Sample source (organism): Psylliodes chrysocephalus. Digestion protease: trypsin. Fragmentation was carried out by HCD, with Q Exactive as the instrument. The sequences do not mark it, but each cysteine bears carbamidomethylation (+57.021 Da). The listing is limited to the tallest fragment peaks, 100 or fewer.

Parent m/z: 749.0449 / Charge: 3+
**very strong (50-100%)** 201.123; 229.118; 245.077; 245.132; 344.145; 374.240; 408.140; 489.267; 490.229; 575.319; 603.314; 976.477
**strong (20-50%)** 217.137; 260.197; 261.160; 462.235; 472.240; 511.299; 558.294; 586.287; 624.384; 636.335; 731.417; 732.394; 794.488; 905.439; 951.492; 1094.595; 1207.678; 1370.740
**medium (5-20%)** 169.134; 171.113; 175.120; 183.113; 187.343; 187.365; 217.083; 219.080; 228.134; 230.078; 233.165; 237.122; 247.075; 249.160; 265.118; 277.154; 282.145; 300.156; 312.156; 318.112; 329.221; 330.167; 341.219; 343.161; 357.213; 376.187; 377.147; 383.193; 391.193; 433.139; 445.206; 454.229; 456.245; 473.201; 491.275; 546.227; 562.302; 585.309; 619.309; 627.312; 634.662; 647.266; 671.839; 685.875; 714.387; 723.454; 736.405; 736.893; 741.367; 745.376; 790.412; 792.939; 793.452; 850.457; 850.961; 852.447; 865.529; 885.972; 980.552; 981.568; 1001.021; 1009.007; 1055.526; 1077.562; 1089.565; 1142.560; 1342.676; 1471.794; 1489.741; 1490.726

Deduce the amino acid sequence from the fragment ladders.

The precursor m/z of 749.0449 at charge 3+ translates to a neutral mass of 2244.113 Da.

From a start of water plus a proton (19.018), the y ions read from the C-terminal end:
y2 260.197: +241.179 = possibly K + L/I (order not shown)
y3 374.240: +114.043 = N
y4 511.299: +137.059 = H
y5 624.384: +113.085 = L/I
y6 723.454: +99.070 = V
y7 794.488: +71.034 = A
y8 865.529: +71.041 = A
y9 980.552: +115.023 = D
y10 1094.595: +114.043 = N
y11 1207.678: +113.083 = L/I
y12 1370.740: +163.062 = Y
y13 1471.794: +101.054 = T
From: last y ion; to: whole peptide (MH+); difference: 773.33 = a gap, left open

With a proton (1.007) as the starting point, the b ladder from the N-terminus reads:
b2 229.118: +228.111 = possibly D + L/I, or E + V, or M + P (order not shown)
b3 344.145: +115.027 = D
b5 546.227: +202.082 = possibly A + M, or T + T (order not shown)

Joining the ladders at b 546.227 and y 1471.794: 228.11 = possibly D + L/I, or E + V, or M + P (order not shown)

What the steps support is <228.111>D<202.082><228.11>TYLNDAAVLHN<241.179>; they leave the rest open. L = Leu or Ile.

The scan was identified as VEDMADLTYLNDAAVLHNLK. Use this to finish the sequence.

228.111: VE, 228.111 by calculation
202.082: MA, 202.078 by calculation
228.11: DL, 228.111 by calculation
241.179: LK, 241.179 by calculation
The whole peptide comes to 2244.110 Da, against 2244.113 measured.

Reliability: confident
Ion assignments: 201.123: a(2) | 229.118: b(2) | 260.197: y(2) | 300.156: internal ADL | 312.156: internal DLT-H2O | 318.112: internal DMA | 330.167: internal DLT | 343.161: internal LND | 344.145: b(3) | 357.213: y(3)-NH3 | 374.240: y(3) | 433.139: internal DMAD | 511.299: y(4) | 546.227: b(5) | 624.384: y(5) | 634.662: y(17)^3 | 685.875: y(12)^2 | 723.454: y(6) | 736.405: y(13)^2 | 792.939: y(14)^2 | 794.488: y(7) | 850.457: y(15)^2 | 850.961: y(15)^2+i | 865.529: y(8) | 885.972: y(16)^2 | 951.492: y(17)^2 | 980.552: y(9) | 1009.007: y(18)^2 | 1077.562: y(10)-NH3 | 1094.595: y(10) | 1207.678: y(11) | 1370.740: y(12) | 1471.794: y(13)
Likely also present: IMVPTTIFSISSQVNHVTDR, 3+, precursor 749.06. Ions: 175.120: y(1) | 245.132: b(2) | 391.193: y(3) | 741.367: y(6) | 1055.526: y(9) | 1142.560: y(10) | 1342.676: y(12) | 1489.741: y(13)